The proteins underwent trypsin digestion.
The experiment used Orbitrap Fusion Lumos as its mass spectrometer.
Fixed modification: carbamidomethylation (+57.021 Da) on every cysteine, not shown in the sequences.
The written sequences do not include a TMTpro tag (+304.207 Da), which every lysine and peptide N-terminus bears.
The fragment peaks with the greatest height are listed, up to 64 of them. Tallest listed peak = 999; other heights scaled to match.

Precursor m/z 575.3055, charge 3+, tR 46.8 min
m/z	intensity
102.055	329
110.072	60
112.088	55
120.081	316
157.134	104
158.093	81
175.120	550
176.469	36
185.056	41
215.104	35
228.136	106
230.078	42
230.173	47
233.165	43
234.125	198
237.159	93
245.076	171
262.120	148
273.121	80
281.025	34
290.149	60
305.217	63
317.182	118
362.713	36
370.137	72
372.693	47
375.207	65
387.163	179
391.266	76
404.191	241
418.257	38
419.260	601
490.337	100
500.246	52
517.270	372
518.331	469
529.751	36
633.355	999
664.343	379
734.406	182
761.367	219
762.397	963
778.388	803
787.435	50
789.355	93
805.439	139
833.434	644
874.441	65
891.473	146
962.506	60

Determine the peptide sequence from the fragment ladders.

Neutral precursor mass: 1722.895 Da, from m/z 575.3055 at charge 3+.

Beginning at water plus a proton (19.018), read the y ions from the C-terminus:
y1 175.120: +156.102 = R
y2 290.149: +115.029 = D
y3 404.191: +114.042 = N
y4 517.270: +113.079 = L/I
y5 664.343: +147.073 = F
y6 778.388: +114.045 = N
y7 891.473: +113.085 = L/I
y8 962.506: +71.033 = A
MH+ - last y ion: 761.40 = a stretch of undetermined residues

Reading the b ions from the N-terminus, with a proton (1.007) as the start:
b1 419.260: +418.253 = N with the terminal +304.21
b2 518.331: +99.071 = V
b3 633.355: +115.024 = D
b4 762.397: +129.042 = E
b5 833.434: +71.037 = A

NVDEAINFINDR is the matched peptide, and its calculated mass is 1722.886 Da. Telling L from I takes more than these masses.

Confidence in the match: 0.99
Fragment annotation: [(102.055, "Imm-E"), (112.088, "Imm-R-NH3"), (120.081, "Imm-F"), (158.093, "y1-NH3"), (175.120, "y1"), (215.104, "int(VD)"), (228.136, "int(IN)"), (230.078, "int(ND)"), (234.125, "int(NF-CO)"), (245.076, "int(DE)"), (262.120, "int(NF)"), (273.121, "y2-NH3"), (290.149, "y2"), (305.217, "whole tag"), (375.207, "int(INF)"), (387.163, "y3-NH3"), (391.266, "a1"), (404.191, "y3"), (419.260, "b1"), (490.337, "a2"), (500.246, "y4-NH3"), (517.270, "y4"), (518.331, "b2"), (633.355, "b3"), (664.343, "y5"), (734.406, "a4"), (761.367, "y6-NH3"), (762.397, "b4"), (778.388, "y6"), (805.439, "a5"), (833.434, "b5"), (874.441, "y7-NH3"), (891.473, "y7"), (962.506, "y8")]